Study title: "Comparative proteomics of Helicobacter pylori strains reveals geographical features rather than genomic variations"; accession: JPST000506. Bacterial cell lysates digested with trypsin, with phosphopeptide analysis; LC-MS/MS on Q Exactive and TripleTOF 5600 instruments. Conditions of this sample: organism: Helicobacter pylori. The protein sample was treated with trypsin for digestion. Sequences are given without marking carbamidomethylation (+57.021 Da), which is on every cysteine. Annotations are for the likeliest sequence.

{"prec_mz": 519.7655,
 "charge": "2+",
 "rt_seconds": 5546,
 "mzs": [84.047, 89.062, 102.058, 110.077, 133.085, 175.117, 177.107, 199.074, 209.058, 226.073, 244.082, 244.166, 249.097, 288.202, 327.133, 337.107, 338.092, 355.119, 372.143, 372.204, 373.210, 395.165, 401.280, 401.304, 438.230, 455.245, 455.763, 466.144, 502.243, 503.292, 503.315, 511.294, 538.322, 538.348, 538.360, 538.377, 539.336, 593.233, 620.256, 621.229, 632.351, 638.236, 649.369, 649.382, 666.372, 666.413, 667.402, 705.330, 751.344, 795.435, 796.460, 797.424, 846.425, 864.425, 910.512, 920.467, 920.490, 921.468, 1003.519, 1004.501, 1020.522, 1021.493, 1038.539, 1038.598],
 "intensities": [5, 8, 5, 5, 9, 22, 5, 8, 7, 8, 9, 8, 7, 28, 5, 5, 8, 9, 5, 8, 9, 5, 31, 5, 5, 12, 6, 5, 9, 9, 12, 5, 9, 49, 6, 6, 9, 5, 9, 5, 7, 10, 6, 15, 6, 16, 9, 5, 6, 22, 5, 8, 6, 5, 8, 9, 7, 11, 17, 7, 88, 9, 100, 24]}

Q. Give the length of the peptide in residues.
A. 8 residues.

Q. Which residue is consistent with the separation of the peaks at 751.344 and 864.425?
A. The observed gap, 113.081, agrees with the residue mass of leucine or isoleucine (L/I), 113.084.

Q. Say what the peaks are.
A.
  175.12 y1
  288.20 y2
  355.12 b3-H2O
  395.17 internal-EQH
  401.28 y3
  455.25 y7^2+
  538.35 y4
  621.23 b5-NH3
  649.38 y5-NH3
  666.41 y5
  751.34 b6
  795.44 y6
  846.43 b7-H2O
  864.43 b7

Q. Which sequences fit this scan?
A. ENEQHILR
Confidence in the match: secure